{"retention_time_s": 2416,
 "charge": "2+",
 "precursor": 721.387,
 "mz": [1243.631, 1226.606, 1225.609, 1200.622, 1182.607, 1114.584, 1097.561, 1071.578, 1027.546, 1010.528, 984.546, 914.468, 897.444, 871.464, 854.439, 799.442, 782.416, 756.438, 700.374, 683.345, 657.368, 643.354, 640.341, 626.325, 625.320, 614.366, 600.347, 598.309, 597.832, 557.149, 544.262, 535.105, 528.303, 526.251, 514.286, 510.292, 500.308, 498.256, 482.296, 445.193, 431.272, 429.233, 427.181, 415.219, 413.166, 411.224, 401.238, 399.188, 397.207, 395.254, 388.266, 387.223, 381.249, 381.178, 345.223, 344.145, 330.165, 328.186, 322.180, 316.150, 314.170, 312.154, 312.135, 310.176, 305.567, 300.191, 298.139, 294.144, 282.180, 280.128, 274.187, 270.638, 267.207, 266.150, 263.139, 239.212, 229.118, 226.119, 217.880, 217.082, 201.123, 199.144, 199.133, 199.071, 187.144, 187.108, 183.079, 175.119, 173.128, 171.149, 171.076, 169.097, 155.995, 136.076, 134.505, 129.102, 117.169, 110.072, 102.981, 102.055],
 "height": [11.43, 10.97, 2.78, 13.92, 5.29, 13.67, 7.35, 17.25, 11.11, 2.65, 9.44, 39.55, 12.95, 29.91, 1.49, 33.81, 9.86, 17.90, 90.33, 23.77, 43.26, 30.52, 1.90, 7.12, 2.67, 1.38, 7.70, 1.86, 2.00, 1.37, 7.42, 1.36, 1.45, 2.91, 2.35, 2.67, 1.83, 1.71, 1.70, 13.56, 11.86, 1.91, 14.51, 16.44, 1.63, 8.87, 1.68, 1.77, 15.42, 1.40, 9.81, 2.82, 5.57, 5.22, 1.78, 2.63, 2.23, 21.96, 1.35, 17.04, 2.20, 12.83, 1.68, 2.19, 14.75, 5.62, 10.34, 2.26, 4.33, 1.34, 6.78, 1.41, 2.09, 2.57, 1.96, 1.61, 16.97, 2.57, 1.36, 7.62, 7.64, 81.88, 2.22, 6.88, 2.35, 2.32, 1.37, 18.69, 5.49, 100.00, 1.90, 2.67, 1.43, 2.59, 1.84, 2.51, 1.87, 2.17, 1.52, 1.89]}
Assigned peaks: 175.119 = y1 | 274.187 = y2 | 431.272 = y3 | 643.354 = y5 | 700.374 = y6 | 799.442 = y7 | 914.468 = y8 | 1027.546 = y9 | 1114.584 = y10 | 1243.631 = y11 | 199.144 = b2 | 328.186 = b3 | 415.219 = b4 | 528.303 = b5 | 626.325 = y5-NH3 | 683.345 = y6-NH3 | 782.416 = y7-NH3 | 897.444 = y8-NH3 | 1010.528 = y9-NH3 | 1097.561 = y10-NH3 | 1225.609 = y11-H2O | 1226.606 = y11-NH3 | 310.176 = b3-H2O | 397.207 = b4-H2O | 510.292 = b5-H2O | 625.320 = b6-H2O | 171.149 = a2 | 300.191 = a3 | 387.223 = a4 | 500.308 = a5 | 173.128 = SL-CO internal | 199.071 = ES-H2O internal | 201.123 = SL internal | 217.082 = ES internal | 229.118 = VE internal | 298.139 = VES-H2O internal | 312.154 = ESL-H2O internal | 316.150 = VES internal | 330.165 = ESL internal | 429.233 = VESL internal | 445.193 = ESLD internal | 102.055 = imm. E
Best candidate: VVESLDVGPDR[Deamidated]VR
Conf.: very likely
Modified residues: citrullination on R11
Formula: C61H104N18O22
Theoretical neutral mass: 1440.7573 Da
Intensity explained: 70%
Protein match: Collagen alpha-3(VI) chain (Col6a3, E9PWQ3)
Location: 1051-1063
Taxon: Mus musculus
Order not shown by the fragments: P9-D10

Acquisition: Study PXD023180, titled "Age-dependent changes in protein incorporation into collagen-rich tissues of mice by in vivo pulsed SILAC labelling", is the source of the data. Sample source (organism): Mus musculus. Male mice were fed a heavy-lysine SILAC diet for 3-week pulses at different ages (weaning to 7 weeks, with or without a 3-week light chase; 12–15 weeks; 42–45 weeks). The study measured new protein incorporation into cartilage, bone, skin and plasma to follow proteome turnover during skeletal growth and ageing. Sample details: treatment: pulsed SILAC heavy lysine diet. Proteolysis was carried out with trypsin. Which fragmentation method? HCD.